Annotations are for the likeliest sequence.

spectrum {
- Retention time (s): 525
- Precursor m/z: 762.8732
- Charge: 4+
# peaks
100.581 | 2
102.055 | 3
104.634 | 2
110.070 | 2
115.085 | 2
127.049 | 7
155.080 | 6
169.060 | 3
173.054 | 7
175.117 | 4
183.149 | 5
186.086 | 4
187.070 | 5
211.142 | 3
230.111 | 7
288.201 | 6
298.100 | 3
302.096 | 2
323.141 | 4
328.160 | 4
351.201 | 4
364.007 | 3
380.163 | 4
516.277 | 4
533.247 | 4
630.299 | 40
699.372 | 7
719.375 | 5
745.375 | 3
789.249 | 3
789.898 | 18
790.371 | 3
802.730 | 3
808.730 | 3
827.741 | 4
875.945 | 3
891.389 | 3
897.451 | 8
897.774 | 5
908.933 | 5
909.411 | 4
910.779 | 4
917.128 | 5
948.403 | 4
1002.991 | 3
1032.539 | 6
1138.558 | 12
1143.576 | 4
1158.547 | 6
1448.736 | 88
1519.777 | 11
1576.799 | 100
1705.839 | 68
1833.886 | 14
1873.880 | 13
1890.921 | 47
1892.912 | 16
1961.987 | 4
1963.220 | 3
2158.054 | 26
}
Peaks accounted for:
mz,ion
102.055,imm(E)
110.070,imm(H)
155.080,int(GP)
169.060,int(EG-H2O)
173.054,b2
175.117,y1
183.149,int(PI-CO)
186.086,int(QG)
187.070,int(EG)
211.142,int(PI)
302.096,b3
380.163,int(GHQG)
533.247,y5
630.299,y6
891.389,b9
897.451,y9
908.933,y19-NH3 2+
948.403,b10
1138.558,y12
1143.576,y24 2+
1158.547,b12
1448.736,y15
1519.777,y16
1576.799,y17
1705.839,y18
1833.886,y19
1873.880,y20-NH3
1890.921,y20
1892.912,b20-H2O
2158.054,y23
Rank 1: GDEGPIGHQGPIGQEGAPGRPGSPGLPGM(+15.99)PGR
Certainty: 95%
Mods: oxidation on M29; Chemical formula: C128H202N42O43S; Mass error: +0.2 ppm; Bond coverage: 16 of 31; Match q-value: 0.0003; Order not fixed by the main ion series: G1-D2, G4-H8, P11-I12, P18-R20, P21-S23, P24-L26, G28-G31

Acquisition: enzyme=trypsin. Recorded on Orbitrap Fusion Lumos.